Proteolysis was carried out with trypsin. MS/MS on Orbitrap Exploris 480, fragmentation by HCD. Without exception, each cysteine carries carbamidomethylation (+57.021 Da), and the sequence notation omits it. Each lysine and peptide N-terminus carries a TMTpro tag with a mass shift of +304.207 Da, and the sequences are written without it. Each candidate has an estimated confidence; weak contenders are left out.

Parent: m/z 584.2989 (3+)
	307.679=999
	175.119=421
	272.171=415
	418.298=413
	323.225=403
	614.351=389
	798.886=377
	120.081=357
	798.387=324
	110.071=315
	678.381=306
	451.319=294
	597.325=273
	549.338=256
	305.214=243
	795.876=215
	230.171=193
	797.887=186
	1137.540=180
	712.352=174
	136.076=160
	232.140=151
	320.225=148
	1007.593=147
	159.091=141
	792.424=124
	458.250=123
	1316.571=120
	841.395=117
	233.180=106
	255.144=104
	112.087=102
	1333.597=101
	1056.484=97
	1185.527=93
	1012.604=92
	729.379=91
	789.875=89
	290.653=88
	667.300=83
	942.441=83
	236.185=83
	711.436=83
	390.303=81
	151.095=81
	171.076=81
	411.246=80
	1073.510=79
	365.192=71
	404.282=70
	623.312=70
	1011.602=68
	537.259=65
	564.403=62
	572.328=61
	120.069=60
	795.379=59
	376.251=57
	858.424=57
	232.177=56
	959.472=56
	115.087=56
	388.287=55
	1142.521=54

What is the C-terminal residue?
Arginine, i.e. R.

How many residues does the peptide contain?
Length: 11 residues.

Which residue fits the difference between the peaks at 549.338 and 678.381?
The spacing comes out at 129.043. That corresponds to glutamate (E), residue mass 129.043.

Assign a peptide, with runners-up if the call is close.
LMENTEDWRPR (confidence 0.99)

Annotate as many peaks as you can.
112.087 imm. R-17 | 159.091 imm. W | 175.119 y1 | 255.144 y2-17 | 272.171 y2 | 305.214 intact tag | 307.679 y4(2+) | 365.192 y5(2+) | 390.303 a1 | 411.246 y3-17 | 418.298 b1 | 537.259 y8(2+) | 549.338 b2 | 597.325 y4-17 | 614.351 y4 | 667.300 y10(2+) | 678.381 b3 | 712.352 y5-17 | 729.379 y5 | 792.424 b4 | 841.395 y6-17 | 858.424 y6 | 942.441 y7-17 | 959.472 y7 | 1056.484 y8-17 | 1073.510 y8 | 1137.540 b7 | 1185.527 y9-17 | 1316.571 y10-17 | 1333.597 y10